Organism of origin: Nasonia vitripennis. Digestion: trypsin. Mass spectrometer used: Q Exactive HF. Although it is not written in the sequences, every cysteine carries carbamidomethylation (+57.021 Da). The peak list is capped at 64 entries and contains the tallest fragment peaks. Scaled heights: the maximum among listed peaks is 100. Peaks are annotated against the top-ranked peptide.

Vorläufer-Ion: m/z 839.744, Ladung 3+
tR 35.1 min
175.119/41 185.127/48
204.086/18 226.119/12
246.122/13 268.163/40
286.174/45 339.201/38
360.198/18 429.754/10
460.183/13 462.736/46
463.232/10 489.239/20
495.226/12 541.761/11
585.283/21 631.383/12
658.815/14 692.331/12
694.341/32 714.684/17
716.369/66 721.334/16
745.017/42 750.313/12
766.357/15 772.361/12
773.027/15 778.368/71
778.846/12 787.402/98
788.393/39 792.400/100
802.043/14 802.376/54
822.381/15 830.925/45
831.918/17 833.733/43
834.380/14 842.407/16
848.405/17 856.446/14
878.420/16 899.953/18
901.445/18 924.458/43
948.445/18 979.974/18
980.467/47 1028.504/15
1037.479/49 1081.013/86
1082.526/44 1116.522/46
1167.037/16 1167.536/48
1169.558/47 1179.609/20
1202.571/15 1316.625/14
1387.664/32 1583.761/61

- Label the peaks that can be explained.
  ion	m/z
y1	175.12
y3	360.20
y4	489.24
y6	716.37
y7	787.40
y8	924.46
y8++	462.74
y10	1082.53
y10++	541.76
y11	1169.56
y11++	585.28
y12	1316.63
y12++	658.82
y13	1387.66
y13++	694.34
y15	1583.76
y15++	792.40
y16++	856.45
y17++	899.95
y18++	979.97
y19++	1037.48
y20++	1081.01
y21++	1116.52
y22++	1167.04
y22+++	778.37
y23++	1202.57
y23+++	802.04
b2	185.13
b3	286.17
b18++	901.45
y19-H2O++	1028.50
b3-H2O	268.16
b4-H2O	339.20
p-H2O+++	833.73

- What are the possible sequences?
  LATASDCSKPVAFSGTHANIENAR, 0.99